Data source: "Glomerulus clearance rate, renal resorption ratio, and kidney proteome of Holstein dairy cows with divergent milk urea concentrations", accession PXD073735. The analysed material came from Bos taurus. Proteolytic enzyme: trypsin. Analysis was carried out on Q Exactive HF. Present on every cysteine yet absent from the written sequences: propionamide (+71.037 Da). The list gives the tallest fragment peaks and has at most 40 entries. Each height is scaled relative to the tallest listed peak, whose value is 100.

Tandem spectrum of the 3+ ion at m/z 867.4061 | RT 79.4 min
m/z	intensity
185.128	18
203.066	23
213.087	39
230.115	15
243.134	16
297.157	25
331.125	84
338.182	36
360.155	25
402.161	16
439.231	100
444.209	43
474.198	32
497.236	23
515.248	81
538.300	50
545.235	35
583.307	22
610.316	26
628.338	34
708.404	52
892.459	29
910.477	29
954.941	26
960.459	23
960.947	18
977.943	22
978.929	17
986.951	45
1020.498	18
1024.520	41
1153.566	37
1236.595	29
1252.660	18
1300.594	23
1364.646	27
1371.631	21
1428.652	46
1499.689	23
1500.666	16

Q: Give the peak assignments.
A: 338.182: y2; 439.231: y3; 538.300: y4; 708.404: y6; 910.477: y7; 1024.520: y8; 1153.566: y9; 1371.631: y11; 1428.652: y12; 1499.689: y13; 986.951: y17^2; 203.066: b2; 331.125: b3; 444.209: b4; 515.248: b5; 628.338: b6; 892.459: y7-18; 1236.595: y10-64; 954.941: y17-64^2; 977.943: y17-18^2; 497.236: b5-18; 610.316: b6-18; 185.128: internal-IA; 213.087: internal-PD; 360.155: internal-PDF; 474.198: internal-PDFN; 545.235: internal-PDFNA

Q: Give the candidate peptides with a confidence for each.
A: SDQIALPDFNAGAM[+15.9949]ENW[+15.9949]GLVTYR
ID confidence: fairly confident, 90%

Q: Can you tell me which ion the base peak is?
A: The signal at m/z 439.231 corresponds to y3, namely the last 3 residues (TYR), charge 1+.

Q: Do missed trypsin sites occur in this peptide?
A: Zero missed sites.